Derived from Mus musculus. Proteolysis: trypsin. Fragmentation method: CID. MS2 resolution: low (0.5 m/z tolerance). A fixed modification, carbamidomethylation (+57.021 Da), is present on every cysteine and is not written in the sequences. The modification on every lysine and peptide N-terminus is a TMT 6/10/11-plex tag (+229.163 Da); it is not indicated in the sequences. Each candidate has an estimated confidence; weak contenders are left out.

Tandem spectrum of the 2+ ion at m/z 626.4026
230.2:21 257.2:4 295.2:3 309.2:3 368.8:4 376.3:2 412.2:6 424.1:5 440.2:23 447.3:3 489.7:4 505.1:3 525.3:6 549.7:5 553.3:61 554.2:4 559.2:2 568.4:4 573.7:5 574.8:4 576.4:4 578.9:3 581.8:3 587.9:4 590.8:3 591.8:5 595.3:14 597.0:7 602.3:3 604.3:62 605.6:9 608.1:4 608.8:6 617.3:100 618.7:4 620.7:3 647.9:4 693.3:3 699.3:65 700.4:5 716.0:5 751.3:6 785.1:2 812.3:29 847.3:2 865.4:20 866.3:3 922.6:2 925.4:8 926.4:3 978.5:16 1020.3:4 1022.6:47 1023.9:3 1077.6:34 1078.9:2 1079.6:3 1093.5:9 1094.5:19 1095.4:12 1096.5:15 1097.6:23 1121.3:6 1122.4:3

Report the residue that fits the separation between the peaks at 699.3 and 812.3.
A difference of 113.0 is observed; it matches leucine or isoleucine (L/I), residue mass 113.1.

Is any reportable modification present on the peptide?
No, none.

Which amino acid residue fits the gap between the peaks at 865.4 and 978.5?
gap=113.1; residue=leucine or isoleucine (L/I); residue mass=113.1

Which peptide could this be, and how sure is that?
PLLPSQLVR, 0.99

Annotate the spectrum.
412.2,a2
440.2,b2
525.3,a3
553.3,b3
554.2,b3 13C
602.3,y5
617.3,precursor-H2O 2+
699.3,y6
700.4,y6 13C
812.3,y7
865.4,b6
866.3,b6 13C
925.4,y8
926.4,y8 13C
978.5,b7
1077.6,b8

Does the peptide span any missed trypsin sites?
No missed sites.

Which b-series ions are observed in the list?
b2, b3, b6, b7 and b8.

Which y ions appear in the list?
y5, y6, y7 and y8.